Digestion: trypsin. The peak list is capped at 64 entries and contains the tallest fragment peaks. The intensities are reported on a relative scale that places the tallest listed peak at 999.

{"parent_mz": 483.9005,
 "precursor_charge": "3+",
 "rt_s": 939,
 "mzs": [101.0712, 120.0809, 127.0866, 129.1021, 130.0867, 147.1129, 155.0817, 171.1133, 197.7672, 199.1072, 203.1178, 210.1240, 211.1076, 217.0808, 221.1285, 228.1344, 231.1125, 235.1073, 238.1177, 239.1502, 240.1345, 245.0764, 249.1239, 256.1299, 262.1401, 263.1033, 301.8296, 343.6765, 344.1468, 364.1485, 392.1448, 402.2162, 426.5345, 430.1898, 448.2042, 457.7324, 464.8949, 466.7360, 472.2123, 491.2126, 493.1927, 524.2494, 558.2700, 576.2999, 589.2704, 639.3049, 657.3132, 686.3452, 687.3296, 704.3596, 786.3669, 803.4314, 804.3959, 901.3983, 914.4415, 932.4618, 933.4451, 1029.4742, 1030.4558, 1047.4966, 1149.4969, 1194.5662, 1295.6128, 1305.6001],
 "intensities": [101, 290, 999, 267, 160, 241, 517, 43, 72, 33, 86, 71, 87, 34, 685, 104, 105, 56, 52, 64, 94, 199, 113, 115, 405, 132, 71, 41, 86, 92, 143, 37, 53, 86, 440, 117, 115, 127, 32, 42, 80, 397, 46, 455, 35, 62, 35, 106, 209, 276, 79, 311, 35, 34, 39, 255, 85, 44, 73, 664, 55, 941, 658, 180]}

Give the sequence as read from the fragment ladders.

The neutral mass calculated from the precursor m/z 483.9005 and charge 3+ is 1448.680 Da.

From a start of water plus a proton (19.018), the y ions read from the C-terminal end:
y1 147.1129: +128.0951 = K
y2 262.1401: +115.0272 = D
y ion 448.2042: +186.0641 = a gap that may be W, or A + D, or E + G (this step gives no order)
y ion 576.2999: +128.0957 = K
y ion 704.3596: +128.0597 = Q
y ion 803.4314: +99.0718 = V
y ion 932.4618: +129.0304 = E
y ion 1047.4966: +115.0348 = D
y ion 1194.5662: +147.0696 = F
y ion 1295.6128: +101.0466 = T
Difference between MH+ and the last y ion: 154.07 = a gap that may be G + P (this step gives no order)

The b series goes from the N-terminus, and its starting value is a proton (1.007):
b2 155.0817: +154.0744 = a gap that may be G + P (this step gives no order)
b3 256.1299: +101.0482 = T

Reading, N- to C-terminus: <154.0744>TFDEVQK<186.0641>DK (unresolved stretches are given as masses).

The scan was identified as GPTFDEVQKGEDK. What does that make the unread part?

154.0744 = GP (calculated 154.074)
186.0641 = GE (calculated 186.064)
The peptide's calculated mass is 1448.678 Da.

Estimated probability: 99%
Ion assignments: 127.0866 a2; 1194.5662 y10; 221.1285 TF-CO internal; 1047.4966 y9; 1295.6128 y11; 155.0817 b2; 576.2999 y5; 448.2042 y4; 262.1401 y2; 524.2494 y9^2; 803.4314 y7; 120.0809 immonium F; 704.3596 y6; 129.1021 y1-H2O; 932.4618 y8; 147.1129 y1; 687.3296 y6-NH3; 245.0764 DE internal; 130.0867 y1-NH3; 392.1448 FDE internal; 263.1033 FD internal; 466.7360 y8^2; 457.7324 y8-H2O^2; 256.1299 b3; 464.8949 y12^3; 249.1239 TF internal; 686.3452 y6-H2O; 231.1125 TF-H2O internal; 228.1344 a3; 101.0712 immonium Q; 364.1485 TFD internal; 430.1898 y4-H2O; 344.1468 DEV internal; 493.1927 TFDE internal; 639.3049 y11-H2O^2; 235.1073 FD-CO internal; 238.1177 b3-H2O; 171.1133 PT-CO internal; 491.2126 FDEV internal; 343.6765 y6-H2O^2; 402.2162 y7^2; 589.2704 y10-NH3^2; 217.0808 DE-CO internal; 199.1072 PT internal